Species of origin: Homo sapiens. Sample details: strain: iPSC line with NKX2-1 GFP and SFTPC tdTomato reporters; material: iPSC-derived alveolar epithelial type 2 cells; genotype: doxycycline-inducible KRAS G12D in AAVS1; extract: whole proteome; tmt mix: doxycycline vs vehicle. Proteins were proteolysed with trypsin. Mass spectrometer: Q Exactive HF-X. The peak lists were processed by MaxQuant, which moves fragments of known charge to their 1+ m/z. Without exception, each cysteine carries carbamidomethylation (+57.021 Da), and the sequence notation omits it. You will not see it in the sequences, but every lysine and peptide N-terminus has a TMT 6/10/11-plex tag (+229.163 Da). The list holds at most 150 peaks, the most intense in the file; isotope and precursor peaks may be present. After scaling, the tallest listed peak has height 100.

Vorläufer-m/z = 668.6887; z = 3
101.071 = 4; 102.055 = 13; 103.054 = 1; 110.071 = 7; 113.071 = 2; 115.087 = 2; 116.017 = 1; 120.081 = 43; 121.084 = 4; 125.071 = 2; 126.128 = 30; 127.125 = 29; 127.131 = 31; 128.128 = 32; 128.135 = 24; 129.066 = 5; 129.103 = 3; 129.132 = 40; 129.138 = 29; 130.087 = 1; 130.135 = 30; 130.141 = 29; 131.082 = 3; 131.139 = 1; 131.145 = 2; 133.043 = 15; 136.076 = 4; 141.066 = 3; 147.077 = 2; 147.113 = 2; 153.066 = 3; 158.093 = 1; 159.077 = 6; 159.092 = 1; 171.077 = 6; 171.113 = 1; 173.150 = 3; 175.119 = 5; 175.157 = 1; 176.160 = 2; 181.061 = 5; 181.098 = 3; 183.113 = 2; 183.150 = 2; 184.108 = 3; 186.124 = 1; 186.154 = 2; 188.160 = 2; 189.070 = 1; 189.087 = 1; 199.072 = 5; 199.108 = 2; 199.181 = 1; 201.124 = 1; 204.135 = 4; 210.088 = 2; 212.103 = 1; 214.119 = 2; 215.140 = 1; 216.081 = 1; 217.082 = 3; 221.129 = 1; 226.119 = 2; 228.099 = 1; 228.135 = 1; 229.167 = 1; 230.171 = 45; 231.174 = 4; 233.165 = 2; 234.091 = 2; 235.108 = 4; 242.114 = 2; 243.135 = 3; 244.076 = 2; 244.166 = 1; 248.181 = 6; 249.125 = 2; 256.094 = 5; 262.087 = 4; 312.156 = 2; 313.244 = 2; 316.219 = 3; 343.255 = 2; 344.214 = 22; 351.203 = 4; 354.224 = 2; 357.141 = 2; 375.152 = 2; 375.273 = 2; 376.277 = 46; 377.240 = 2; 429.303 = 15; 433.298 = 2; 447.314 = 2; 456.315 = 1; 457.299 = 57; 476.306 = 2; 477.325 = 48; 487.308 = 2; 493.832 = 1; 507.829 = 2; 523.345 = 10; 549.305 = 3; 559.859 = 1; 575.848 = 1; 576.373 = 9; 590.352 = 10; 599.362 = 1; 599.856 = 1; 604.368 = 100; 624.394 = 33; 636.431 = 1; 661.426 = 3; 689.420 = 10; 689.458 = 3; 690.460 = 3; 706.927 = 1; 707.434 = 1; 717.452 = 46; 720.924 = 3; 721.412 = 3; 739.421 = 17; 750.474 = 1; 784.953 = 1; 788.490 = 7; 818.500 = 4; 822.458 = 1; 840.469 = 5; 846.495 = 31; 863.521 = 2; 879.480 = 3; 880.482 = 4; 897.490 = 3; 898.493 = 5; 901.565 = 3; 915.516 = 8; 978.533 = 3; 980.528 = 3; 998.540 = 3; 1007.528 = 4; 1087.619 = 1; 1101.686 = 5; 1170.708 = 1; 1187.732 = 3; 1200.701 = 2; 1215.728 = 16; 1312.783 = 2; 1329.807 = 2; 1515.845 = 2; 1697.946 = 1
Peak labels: 102.06 Imm-E, 120.08 Imm-F, 121.08 Imm-F iso1, 126.13 reporter, 127.13 reporter, 127.13 reporter, 128.13 reporter, 128.14 reporter, 129.13 reporter, 129.14 reporter, 130.14 reporter, 130.14 reporter, 131.08 internal TG-CO, 131.14 reporter, 131.15 reporter, 133.04 Imm-C(cam), 141.07 internal TG-H2O, 159.08 internal TG, 189.09 internal TD-CO, 199.07 internal TD-H2O, 215.14 internal IE-CO, 217.08 internal TD, 221.13 internal FT-CO, 230.17 whole tag, 231.17 whole tag iso1, 234.09 internal CT-CO, 243.14 internal IE, 244.08 internal CT-H2O, 249.13 internal FT, 262.09 internal CT, 316.22 a1, 344.21 b1, 375.15 internal TGTD, 376.28 y1, 429.30 a2, 457.30 b2, 477.33 y2, 576.37 a3, 604.37 b3, 624.39 y3, 689.46 a4, 717.45 b4, 721.41 y4-H2O, 739.42 y4, 818.50 a5, 822.46 y5-H2O, 840.47 y5, 846.50 b5, 879.48 y6-H2O, 897.49 y6, 980.53 y7-H2O, 998.54 y7
Proposed peptide: NIFIECTGTDFTK 0.99
Monoisotopic mass: 2003.0440 Da; Error: +0.2 ppm; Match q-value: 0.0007; Protein: Phenylalanine--tRNA ligase beta subunit (FARSB, Q9NSD9); Residues: 250-262; Taxon: Homo sapiens